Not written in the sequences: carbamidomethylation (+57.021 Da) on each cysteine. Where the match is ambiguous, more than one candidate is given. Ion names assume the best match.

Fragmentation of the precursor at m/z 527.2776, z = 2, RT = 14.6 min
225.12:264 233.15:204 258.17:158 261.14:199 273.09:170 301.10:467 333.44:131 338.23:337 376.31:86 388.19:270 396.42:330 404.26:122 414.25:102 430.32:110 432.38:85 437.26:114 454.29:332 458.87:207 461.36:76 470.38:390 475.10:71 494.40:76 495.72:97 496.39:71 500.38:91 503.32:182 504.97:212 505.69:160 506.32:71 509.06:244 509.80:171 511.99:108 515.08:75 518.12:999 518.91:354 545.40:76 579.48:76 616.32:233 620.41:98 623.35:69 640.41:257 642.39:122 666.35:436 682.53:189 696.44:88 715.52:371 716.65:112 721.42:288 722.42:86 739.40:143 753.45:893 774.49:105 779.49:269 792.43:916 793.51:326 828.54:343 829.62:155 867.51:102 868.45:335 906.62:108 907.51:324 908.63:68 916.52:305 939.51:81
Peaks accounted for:
388.19 y3
503.32 y4
640.41 y5
753.45 y6
916.52 y7
458.87 y7 2+
301.10 b2
414.25 b3
666.35 b5
779.49 b6
907.51 b7
454.29 b7 2+
258.17 y2-NH3
623.35 y5-NH3
273.09 a2
518.12 prec-H2O 2+
908.63 b7 iso1
Match: HYLHDIQK 99%
PTMs: none
Chemical formula: C48H72N14O13
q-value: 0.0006
Species: Staphylococcus aureus

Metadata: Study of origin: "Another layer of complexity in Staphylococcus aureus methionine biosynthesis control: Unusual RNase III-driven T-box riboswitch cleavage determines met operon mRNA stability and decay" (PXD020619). Sample source (organism): Staphylococcus aureus subsp. aureus str. Newman. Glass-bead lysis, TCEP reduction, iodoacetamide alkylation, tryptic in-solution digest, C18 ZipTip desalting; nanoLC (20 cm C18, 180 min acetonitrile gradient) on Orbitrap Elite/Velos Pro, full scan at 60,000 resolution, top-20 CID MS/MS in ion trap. The digesting enzyme was trypsin. Fragmentation was done with CID. The fragment scans are low resolution (about ±0.5 m/z).